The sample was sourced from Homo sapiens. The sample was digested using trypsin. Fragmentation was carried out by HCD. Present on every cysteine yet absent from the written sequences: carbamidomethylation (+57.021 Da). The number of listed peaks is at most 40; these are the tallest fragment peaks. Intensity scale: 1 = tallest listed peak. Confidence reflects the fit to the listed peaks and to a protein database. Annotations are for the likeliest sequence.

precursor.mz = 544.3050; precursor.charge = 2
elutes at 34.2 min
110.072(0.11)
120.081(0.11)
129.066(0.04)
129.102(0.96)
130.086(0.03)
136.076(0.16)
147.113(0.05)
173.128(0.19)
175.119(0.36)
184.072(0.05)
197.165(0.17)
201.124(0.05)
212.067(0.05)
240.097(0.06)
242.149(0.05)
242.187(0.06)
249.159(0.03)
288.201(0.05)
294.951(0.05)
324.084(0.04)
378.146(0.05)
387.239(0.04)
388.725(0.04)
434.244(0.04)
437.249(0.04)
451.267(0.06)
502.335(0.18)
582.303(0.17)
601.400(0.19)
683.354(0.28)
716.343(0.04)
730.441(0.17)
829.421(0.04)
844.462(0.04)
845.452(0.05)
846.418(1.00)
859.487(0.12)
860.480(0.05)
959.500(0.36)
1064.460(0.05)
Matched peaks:
* 175.12 = y1
* 451.27 = y3
* 582.30 = y4
* 683.35 = y5
* 846.42 = y6
* 959.50 = y7
* 242.19 = b2
* 434.24 = y3-NH3
* 387.24 = b3-H2O
* 136.08 = imm. Y
Possible sequences: {"KIYTMIYR": 0.90}
Monoisotopic mass: 1086.5896 Da; Share of listed intensity explained: 45%; Cleavages seen: 6 of 7; Protein match: E3 ubiquitin-protein ligase Mdm2 (MDM2, Q00987); Position in protein: 98-105; Protein's organism: Homo sapiens; Order not shown by the fragments: I6-Y7